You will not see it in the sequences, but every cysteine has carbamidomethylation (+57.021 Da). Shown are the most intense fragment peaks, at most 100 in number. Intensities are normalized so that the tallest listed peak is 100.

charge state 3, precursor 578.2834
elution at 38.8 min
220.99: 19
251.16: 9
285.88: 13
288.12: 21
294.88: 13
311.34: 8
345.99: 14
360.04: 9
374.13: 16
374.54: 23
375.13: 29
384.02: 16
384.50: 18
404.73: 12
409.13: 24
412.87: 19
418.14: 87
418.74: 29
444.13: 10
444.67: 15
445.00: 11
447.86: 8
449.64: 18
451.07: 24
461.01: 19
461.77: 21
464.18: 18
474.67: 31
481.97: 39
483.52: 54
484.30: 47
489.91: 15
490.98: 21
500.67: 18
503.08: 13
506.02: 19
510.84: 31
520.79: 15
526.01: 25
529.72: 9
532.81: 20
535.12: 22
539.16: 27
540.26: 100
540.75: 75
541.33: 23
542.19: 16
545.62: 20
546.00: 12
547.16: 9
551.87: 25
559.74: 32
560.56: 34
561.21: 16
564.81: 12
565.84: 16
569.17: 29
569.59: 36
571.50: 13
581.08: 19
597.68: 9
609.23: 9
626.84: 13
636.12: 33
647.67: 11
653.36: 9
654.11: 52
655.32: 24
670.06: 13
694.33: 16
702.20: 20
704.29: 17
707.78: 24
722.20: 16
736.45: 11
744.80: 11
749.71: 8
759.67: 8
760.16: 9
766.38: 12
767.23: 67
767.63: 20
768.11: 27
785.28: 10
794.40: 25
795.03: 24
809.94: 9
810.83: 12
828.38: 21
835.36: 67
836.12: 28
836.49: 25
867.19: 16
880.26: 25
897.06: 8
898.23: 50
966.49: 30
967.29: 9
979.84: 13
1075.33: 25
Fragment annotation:
ion	m/z
b8++	418.14
y8++	449.64
b9-H2O++	474.67
y4	481.97
b9++	483.52
y5	539.16
b10++	540.26
b11++	597.68
y6	654.11
b7-H2O	704.29
b13++	707.78
b7	722.20
b14++	736.45
y14++	749.71
y7	767.23
b8	835.36
y8	898.23
b9	966.49
Proposed sequence: HPSVPFGLMLN(deam)GYGDK 0.90
Molecular formula: C79H117N19O23S | Monoisotopic mass: 1731.8290 Da | Mass error: -0.4 ppm | Backbone bonds with an ion: 9 of 15 | From protein: PRIT domain-containing protein (A0AAU7BBB6) | Protein positions: 2370-2385 | Precursor neutral mass: 1731.828 Da

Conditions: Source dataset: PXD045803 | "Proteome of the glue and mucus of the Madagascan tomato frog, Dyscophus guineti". Organism: Dyscophus guineti. The study asks which proteins give the defensive skin glue of the tomato frog Dyscophus guineti its adhesive properties. Glue (dorsal skin adhesive secretion) and mucus (limb skin secretion) from three adult frogs were compared by label-free shotgun proteomics, searched against a dorsal skin transcriptome. The sample: time: adult. Proteolysis was carried out with trypsin. These spectra were measured on Q Exactive. Fragment m/z values are accurate only to about 0.5.